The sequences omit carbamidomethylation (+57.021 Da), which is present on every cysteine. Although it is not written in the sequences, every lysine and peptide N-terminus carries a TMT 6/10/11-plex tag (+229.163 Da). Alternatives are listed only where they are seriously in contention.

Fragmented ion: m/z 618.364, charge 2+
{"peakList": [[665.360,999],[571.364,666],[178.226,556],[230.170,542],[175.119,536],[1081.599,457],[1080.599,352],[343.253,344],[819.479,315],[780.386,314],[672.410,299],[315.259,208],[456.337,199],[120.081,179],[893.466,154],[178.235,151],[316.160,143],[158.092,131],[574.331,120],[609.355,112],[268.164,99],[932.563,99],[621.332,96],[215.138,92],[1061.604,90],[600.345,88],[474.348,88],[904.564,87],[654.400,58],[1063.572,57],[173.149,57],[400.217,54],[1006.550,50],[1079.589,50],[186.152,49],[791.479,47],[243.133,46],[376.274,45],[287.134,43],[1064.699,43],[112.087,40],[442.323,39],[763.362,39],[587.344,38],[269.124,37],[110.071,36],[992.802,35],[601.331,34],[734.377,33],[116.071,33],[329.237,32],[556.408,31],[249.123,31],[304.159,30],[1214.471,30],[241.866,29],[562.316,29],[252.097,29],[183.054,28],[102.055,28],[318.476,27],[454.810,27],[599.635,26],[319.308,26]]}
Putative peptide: LLN(deam)TFLER (confident)
Modifications: deamidation on N3
Molecular formula: C54[13C]4H95N12[15N]O16
Explained intensity: 65%
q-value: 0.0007
Organism: Rattus norvegicus
Observed mass: 1234.713 Da
Order not fixed by the main ion series: none
Annotated peaks: Imm-E at 102.06 | Imm-R-NH3 at 112.09 | Imm-F at 120.08 | y1-NH3 at 158.09 | y1 at 175.12 | int LE-CO at 215.14 | intact tag at 230.17 | int LE at 243.13 | int TF at 249.12 | y2-NH3 at 287.13 | y2 at 304.16 | a1 at 315.26 | b1 at 343.25 | y3-NH3 at 400.22 | b2 at 456.34 | b3 at 571.36 | precursor-H2O^2 at 609.36 | b4-H2O at 654.40 | y5 at 665.36 | b4 at 672.41 | y6-NH3 at 763.36 | y6 at 780.39 | a5 at 791.48 | b5 at 819.48 | y7 at 893.47 | a6 at 904.56 | b6 at 932.56 | b7 at 1061.60

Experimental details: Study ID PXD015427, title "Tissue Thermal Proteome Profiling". The sample was prepared from Rattus norvegicus. Thermal proteome profiling is applied to tissues from animals dosed with the histone deacetylase inhibitor panobinostat, and to whole blood, to map proteome-wide thermal stability and organ-specific target and off-target engagement. Samples heated across a temperature range are multiplexed with TMT10 labels, so each run holds several temperature points. Digestion was done with trypsin. The instrument was Q Exactive, and the fragmentation method was HCD.